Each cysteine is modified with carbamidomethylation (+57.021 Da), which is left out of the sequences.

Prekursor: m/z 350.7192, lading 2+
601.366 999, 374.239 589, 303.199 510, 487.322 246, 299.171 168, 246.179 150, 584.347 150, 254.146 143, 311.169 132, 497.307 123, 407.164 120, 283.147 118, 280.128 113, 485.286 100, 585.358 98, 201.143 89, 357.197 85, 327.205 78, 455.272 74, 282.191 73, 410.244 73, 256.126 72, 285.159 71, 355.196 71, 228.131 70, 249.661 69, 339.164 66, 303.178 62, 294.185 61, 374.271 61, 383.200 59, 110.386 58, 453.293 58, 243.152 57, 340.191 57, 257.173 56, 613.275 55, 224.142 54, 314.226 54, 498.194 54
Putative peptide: VNIAGVK, 99%
Mods: none
Theoretical neutral mass: 699.4279 Da
Mass error: -5.8 ppm
Intensity explained: 54%
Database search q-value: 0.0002
Neutral mass: 699.424 Da
Stretches of unproven order: V6-K7
Identified fragments: 246.179: y2, 299.171: int(NIA), 303.199: y3, 327.205: b3, 374.239: y4, 487.322: y5, 584.347: y6-NH3, 601.366: y6

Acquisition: Sample species: Schizosaccharomyces pombe 927. The study identifies translational activators (Cbp7, Cbp8) and partners controlling Cytb and Cox1 synthesis in fission yeast mitochondria. cMyc-tagged Cbp7, Mrh5 and Ppr4 were immunoprecipitated from mitochondrial extracts, with an untagged wild type as control, and co-purifying proteins were identified by LC-MS/MS. The sample: material: mitochondria; extract: anti-cMyc immunoprecipitate. Digestion enzyme: trypsin. Recorded on timsTOF Pro.